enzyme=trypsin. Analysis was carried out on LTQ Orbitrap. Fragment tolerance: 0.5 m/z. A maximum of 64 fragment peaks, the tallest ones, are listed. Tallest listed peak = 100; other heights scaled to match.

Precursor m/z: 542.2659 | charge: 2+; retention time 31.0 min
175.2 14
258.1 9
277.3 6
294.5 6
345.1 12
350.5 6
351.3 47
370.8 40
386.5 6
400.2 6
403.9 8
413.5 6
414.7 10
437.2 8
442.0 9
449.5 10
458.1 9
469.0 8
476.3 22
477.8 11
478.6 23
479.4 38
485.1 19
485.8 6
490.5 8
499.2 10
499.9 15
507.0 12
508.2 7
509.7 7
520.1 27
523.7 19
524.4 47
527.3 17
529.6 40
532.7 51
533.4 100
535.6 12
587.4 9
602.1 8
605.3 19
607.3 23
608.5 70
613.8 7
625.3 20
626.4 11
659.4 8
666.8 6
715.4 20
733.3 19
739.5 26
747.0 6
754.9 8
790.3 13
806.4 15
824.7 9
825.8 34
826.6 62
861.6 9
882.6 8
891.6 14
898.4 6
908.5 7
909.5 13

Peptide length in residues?
Residue count: 10.

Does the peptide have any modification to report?
Yes, this peptide has a heavy SILAC label on R10.

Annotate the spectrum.
b3 at 258.1, y2-NH3 at 277.3, y2 at 294.5, b4 at 345.1, y3 at 351.3, b5 at 476.3, y8(2+) at 478.6, y4 at 479.4, y9(2+) at 507.0, p-H2O(2+) at 533.4, b6-H2O at 587.4, b6 at 605.3, y5 at 608.5, b7-H2O at 715.4, b7 at 733.3, y6 at 739.5, b8 at 790.3, y7 at 826.6

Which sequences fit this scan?
* AGESMEQGLR(+6.02) | 99%

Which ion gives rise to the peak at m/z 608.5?
The peak at m/z 608.5 is assigned to y5, which represents the last 5 residues (EQGLR), charge 1+.

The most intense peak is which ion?
Ion: p-H2O(2+). m/z: 533.4. Corresponds to the whole peptide after loss of water.

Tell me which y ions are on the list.
y2, y3, y4, y5, y6, y7, y8 and y9.

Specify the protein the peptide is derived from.
Uracil phosphoribosyltransferase (FUR1, P18562), residues 86 to 95.